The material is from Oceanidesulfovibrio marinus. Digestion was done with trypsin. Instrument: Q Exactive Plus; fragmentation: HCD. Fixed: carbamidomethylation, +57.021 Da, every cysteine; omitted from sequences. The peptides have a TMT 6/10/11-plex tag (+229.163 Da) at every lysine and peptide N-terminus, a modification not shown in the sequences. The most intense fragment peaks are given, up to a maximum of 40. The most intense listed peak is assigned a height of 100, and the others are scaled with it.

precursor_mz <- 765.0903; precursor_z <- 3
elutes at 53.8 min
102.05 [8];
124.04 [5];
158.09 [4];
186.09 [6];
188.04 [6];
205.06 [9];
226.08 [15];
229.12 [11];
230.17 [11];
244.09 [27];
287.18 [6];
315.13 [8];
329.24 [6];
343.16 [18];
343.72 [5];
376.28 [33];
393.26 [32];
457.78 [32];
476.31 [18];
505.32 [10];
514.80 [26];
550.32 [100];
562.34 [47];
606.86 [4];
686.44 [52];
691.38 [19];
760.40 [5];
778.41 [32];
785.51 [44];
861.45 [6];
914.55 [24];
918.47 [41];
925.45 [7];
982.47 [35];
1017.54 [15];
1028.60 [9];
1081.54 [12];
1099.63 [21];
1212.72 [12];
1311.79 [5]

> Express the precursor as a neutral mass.
The calculation (m/z − 1.00728) × 3 returns 2292.249 Da.

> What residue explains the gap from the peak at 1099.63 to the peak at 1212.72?
The match is leucine or isoleucine (L/I): gap 113.09, residue mass 113.08.

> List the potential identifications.
VFPIVENALVGM(+15.99)SEGEK (very strong)

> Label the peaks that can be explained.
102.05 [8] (immonium E);
124.04 [5] (unknown);
158.09 [4] (int(NA-CO));
186.09 [6] (int(NA));
188.04 [6] (unknown);
205.06 [9] (int(GM(+15.99)));
226.08 [15] (int(EN-H2O));
229.12 [11] (int(VE));
230.17 [11] (intact tag);
244.09 [27] (int(EN));
287.18 [6] (unknown);
315.13 [8] (int(ENA));
329.24 [6] (b1);
343.16 [18] (int(VEN));
343.72 [5] (unknown);
376.28 [33] (y1);
393.26 [32] (unknown);
457.78 [32] (unknown);
476.31 [18] (b2);
505.32 [10] (y2);
514.80 [26] (unknown);
550.32 [100] (unknown);
562.34 [47] (y3);
606.86 [4] (unknown);
686.44 [52] (b4);
691.38 [19] (y4);
760.40 [5] (y5-H2O);
778.41 [32] (y5);
785.51 [44] (b5);
861.45 [6] (y6-CH4SO);
914.55 [24] (b6);
918.47 [41] (y7-CH4SO);
925.45 [7] (y6);
982.47 [35] (y7);
1017.54 [15] (y8-CH4SO);
1028.60 [9] (b7);
1081.54 [12] (y8);
1099.63 [21] (b8);
1212.72 [12] (b9);
1311.79 [5] (b10)